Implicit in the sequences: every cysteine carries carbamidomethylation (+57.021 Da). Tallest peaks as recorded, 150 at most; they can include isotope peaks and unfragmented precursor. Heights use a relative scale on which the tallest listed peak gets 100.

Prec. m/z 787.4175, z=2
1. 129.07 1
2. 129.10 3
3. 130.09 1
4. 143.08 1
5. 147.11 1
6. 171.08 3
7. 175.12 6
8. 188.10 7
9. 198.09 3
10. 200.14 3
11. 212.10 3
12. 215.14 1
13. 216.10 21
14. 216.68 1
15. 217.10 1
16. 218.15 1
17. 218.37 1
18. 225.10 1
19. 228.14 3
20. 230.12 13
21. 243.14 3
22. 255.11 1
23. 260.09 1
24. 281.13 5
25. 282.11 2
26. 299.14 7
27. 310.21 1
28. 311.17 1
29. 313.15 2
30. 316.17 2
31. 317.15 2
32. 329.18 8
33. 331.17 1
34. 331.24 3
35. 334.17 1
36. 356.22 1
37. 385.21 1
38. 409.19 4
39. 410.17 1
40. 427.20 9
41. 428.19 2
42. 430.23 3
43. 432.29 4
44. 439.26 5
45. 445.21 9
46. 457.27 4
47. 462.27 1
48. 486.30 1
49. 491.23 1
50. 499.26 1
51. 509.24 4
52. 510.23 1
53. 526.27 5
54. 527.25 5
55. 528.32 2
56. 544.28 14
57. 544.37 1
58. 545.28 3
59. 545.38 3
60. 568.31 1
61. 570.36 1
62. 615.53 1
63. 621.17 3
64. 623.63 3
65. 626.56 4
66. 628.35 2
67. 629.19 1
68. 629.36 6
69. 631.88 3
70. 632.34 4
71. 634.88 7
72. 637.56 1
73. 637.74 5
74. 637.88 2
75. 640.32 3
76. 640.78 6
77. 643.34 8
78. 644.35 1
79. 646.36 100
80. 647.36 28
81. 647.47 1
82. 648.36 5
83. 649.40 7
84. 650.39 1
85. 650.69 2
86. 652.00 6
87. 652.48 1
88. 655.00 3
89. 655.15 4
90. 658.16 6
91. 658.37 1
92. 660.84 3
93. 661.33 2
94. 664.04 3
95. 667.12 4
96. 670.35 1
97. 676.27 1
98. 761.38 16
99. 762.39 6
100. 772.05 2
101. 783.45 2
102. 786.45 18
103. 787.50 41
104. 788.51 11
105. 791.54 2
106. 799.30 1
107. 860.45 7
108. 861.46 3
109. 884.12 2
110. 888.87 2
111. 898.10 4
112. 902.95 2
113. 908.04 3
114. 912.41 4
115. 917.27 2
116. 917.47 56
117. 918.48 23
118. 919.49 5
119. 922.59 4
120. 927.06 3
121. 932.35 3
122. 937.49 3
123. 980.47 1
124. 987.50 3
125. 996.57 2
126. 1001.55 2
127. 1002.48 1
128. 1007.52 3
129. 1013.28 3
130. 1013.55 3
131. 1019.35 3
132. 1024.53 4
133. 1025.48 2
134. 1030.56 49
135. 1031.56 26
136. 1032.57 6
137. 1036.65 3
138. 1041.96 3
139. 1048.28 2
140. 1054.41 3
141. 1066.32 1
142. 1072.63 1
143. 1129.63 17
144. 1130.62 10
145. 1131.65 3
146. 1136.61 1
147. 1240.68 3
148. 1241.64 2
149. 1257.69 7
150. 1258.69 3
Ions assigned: y1 +R (175.12), y4 +STV (462.27), y6 +PS (646.36), y7 +D (761.38), y8 +V (860.45), y9 +G (917.47), y10 +I (1030.56), y11 +V (1129.63), y12 +Q (1257.69), b2 +NT (216.10), b3 +T (317.15), b4 +Q (445.21), b5 +V (544.28), y6-H2O (628.35), b2-H2O (198.09), b3-H2O (299.14), b4-H2O (427.20), b5-H2O (526.27), b5-NH3 (527.25), b10-H2O (1007.52), a2 (188.10), internal QV-CO (200.14), internal TQ-H2O (212.10), internal QV (228.14), internal TQ (230.12), internal TQV-H2O (311.17), internal TTQ-H2O (313.15), internal TQV (329.18), internal TTQ (331.17), internal IGVD (385.21), internal TTQV (430.23), b2 iso1 (217.10), b5 iso1 (545.28), y6 iso1 (647.36), y6 iso2 (648.36), y7 iso1 (762.39), y8 iso1 (861.46), y9 iso1 (918.48), y9 iso2 (919.49), y10 iso1 (1031.56), y10 iso2 (1032.57), y11 iso1 (1130.62), y12 iso1 (1258.69)
Suggested sequence: NTTQVIGVDPSSTVR - near certain, 99%
Intensity explained: 60%; Cleavages seen: 10 of 14; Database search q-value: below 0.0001; Order taken from the database: N1-T2, P10-S11, S12-V14

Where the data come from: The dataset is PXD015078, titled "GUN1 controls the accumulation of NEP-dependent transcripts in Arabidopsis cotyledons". The sample originates from Arabidopsis thaliana. The sample: strain: Col-0; genotype: wild type; material: seedlings (cotyledons); treatment: lincomycin; time: 6 days after sowing; extract: soluble protein fraction. The peptides come from proteins digested with trypsin. Data were collected on Q Exactive.